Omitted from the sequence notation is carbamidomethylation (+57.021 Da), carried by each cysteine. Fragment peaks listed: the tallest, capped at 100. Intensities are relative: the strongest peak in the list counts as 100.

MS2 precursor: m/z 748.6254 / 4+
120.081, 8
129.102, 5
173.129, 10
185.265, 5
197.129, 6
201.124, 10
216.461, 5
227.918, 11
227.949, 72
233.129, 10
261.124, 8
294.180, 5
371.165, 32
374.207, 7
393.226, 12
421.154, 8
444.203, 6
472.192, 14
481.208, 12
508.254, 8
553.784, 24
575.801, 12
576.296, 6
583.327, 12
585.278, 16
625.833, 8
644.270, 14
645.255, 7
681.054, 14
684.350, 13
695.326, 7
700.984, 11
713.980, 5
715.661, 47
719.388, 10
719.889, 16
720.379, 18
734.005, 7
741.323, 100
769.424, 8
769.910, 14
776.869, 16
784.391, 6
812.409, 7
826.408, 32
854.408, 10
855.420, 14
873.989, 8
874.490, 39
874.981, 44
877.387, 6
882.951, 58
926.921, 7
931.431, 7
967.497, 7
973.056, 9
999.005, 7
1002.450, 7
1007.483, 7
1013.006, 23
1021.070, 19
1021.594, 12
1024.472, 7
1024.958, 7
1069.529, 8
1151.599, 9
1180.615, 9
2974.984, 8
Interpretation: NYGHIVTVASVCGHGVIPYLIPYCSSK (probable)
Chemical formula: C135H207N35O38S2
Calculated monoisotopic mass: 2990.4783 Da
Error: -1.9 ppm
Matched intensity: 39%
Bond coverage: 11 of 26
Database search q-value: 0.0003
Neutral mass: 2990.472 Da
Order taken from the database: N1-H4, T7-G15, P18-Y19, C24-K27
Annotated peaks:
481.208	y_4
644.270	y_5
741.323	y_6
371.165	y_6^2+
854.408	y_7
967.497	y_8
720.379	y_12^2+
472.192	b_4
585.278	b_5
684.350	b_6
776.869	b_15^2+
826.408	b_16^2+
882.951	b_17^2+
1013.006	b_19^2+
1069.529	b_20^2+
129.102	y_1-H2O
444.203	a_4
374.207	internal-IPY
421.154	internal-PYC

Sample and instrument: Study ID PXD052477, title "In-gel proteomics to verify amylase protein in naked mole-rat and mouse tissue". The study covers Mus musculus and Heterocephalus glaber. Experimental condition: extract: in-gel tryptic digest. Proteins were subjected to digestion with trypsin. Fragmentation: HCD; instrument: Orbitrap Exploris 480.